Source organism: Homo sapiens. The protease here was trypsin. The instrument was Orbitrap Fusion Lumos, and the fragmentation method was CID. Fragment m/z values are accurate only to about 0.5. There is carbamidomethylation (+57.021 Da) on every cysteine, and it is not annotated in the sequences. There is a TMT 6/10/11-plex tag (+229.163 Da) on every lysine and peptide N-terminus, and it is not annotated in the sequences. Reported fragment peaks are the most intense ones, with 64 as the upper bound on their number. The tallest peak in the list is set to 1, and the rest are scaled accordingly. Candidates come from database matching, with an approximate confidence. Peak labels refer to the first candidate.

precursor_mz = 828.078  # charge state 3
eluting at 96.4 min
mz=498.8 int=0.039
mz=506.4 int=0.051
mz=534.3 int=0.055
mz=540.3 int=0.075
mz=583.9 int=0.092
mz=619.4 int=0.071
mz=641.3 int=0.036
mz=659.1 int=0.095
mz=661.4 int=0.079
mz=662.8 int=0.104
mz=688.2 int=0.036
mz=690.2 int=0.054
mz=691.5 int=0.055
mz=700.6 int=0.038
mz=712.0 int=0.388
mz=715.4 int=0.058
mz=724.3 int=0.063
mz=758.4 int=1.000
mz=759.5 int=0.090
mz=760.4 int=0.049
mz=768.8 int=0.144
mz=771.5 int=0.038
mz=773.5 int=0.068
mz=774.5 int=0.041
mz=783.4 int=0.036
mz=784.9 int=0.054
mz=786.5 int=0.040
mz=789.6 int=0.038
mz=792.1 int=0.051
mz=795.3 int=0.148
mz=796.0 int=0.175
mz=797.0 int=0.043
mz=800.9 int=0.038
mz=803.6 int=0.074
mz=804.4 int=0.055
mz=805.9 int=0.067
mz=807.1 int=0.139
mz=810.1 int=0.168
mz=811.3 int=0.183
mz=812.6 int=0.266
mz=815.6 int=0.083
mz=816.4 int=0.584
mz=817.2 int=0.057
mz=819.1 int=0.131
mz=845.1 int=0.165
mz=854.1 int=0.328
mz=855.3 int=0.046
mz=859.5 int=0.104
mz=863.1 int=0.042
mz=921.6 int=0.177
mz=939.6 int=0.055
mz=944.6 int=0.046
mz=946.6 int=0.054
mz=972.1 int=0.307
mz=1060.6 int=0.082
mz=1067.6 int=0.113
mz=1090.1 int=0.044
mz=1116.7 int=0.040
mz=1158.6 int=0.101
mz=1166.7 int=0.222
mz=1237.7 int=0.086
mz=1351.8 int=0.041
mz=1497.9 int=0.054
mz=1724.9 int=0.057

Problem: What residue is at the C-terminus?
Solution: R (arginine).

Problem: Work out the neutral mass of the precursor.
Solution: Take the m/z, subtract 1.00728, multiply what remains by 3, and you get 2481.212 Da.

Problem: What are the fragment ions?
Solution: b2 (506.4) | b9²⁺ (583.9) | b10²⁺ (619.4) | y12²⁺ (659.1) | y5 (661.4) | b12²⁺ (712.0) | b4 (724.3) | y6 (758.4) | y6 13C (759.5) | b13²⁺ (768.8) | a5 (783.4) | b14-H2O²⁺ (803.6) | b14²⁺ (812.6) | b15-H2O²⁺ (854.1) | y7 (859.5) | b15²⁺ (863.1) | b6-H2O (921.6) | b6 (939.6) | y8 (946.6) | y9 (1060.6) | b8 (1067.6) | b19²⁺ (1090.1) | b9 (1166.7) | b10 (1237.7) | b11 (1351.8) | b15 (1724.9)

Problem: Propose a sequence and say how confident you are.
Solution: YLSMSQGAVANANSTPPPYER
Confidence in the match: confident, 99%
Could also be: n/a